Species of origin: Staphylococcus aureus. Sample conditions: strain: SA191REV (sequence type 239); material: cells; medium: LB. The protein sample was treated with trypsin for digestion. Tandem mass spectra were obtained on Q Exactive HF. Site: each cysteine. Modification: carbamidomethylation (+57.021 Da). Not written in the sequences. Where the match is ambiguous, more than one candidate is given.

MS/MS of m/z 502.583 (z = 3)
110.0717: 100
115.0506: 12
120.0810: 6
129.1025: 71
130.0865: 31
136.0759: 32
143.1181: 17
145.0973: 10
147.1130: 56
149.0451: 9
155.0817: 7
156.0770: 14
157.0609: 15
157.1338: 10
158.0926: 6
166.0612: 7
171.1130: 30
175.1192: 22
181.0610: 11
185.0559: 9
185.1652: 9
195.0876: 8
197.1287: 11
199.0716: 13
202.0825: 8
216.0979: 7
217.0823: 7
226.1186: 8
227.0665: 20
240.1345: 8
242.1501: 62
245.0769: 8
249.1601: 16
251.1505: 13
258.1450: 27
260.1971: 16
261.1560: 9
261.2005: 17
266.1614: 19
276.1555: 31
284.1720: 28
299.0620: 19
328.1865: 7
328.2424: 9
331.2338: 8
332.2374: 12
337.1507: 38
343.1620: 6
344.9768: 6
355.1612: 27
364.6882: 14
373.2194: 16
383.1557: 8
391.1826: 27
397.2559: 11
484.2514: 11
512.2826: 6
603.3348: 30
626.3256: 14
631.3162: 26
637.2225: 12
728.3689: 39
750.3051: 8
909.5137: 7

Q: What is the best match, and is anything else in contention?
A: SNEEHGLINDIHK
Conf.: secure

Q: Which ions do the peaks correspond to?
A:
* 147.1130 = y1
* 284.1720 = y2
* 397.2559 = y3
* 512.2826 = y4
* 626.3256 = y5
* 909.5137 = y8
* 202.0825 = b2
* 129.1025 = y1-H2O
* 130.0865 = y1-NH3
* 266.1614 = y2-H2O
* 185.0559 = b2-NH3
* 637.2225 = b6-NH3
* 750.3051 = b7-NH3
* 343.1620 = internal IND
* 110.0717 = Imm-H